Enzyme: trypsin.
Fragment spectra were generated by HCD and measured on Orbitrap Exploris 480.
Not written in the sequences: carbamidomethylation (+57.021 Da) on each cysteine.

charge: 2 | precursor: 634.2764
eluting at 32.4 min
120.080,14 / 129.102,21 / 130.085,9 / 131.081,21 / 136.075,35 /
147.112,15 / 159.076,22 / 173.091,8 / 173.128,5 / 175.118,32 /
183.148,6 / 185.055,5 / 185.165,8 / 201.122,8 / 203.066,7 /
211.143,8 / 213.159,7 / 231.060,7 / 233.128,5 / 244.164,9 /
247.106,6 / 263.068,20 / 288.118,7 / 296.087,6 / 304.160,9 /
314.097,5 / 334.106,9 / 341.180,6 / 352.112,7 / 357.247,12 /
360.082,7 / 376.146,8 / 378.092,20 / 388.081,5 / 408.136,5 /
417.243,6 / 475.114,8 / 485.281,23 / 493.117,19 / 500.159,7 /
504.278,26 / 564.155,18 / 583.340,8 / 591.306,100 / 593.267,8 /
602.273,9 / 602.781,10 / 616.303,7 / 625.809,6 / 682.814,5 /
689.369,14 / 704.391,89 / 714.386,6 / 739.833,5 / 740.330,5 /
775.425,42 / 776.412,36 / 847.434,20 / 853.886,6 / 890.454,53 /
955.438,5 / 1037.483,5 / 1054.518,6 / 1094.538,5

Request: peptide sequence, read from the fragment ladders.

From precursor m/z 634.2764 and charge 2+, the neutral mass comes to 1266.538 Da.

y ladder from the C-terminus, baseline water + proton = 19.018:
y1 175.118: +156.100 = R
y2 304.160: +129.042 = E
y3 417.243: +113.083 = L/I
y4 504.278: +87.035 = S
y5 591.306: +87.028 = S
y6 704.391: +113.085 = L/I
y7 775.425: +71.034 = A
y8 890.454: +115.029 = D
y9 1037.483: +147.029 = M(+15.99)
Subtracting the last y ion from MH+: 230.06 = tentatively D + D

The b series is read from the N-terminus and starts from a proton (1.007):
b2 231.060: +230.053 = tentatively D + D
b3 378.092: +147.032 = M(+15.99)
b4 493.117: +115.025 = D
b5 564.155: +71.038 = A

That gives {230.053}M[Oxidation]DALSSLER; these steps do not settle the rest. Read L as L or I.

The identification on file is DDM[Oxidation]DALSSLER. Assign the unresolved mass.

- DD: calculated 230.054, observed 230.053
Whole peptide: calculated 1266.540 Da, measured 1266.538.

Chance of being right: 99%
Labelled peaks: internal LS-CO = 173.13; y_1+ = 175.12; internal LS = 201.12; a_2+ = 203.07; b_2+ = 231.06; internal DM[Oxidation] = 263.07; y_2+ = 304.16; b_3-CH4SO+ = 314.10; internal M[Oxidation]DA = 334.11; b_3-H2O+ = 360.08; b_3+ = 378.09; y_3+ = 417.24; b_4-H2O+ = 475.11; b_4+ = 493.12; b_5-CH4SO+ = 500.16; y_4+ = 504.28; b_5+ = 564.16; y_5+ = 591.31; p-CH4SO++ = 602.27; y_6+ = 704.39; y_7+ = 775.43; y_8+ = 890.45; y_9+ = 1037.48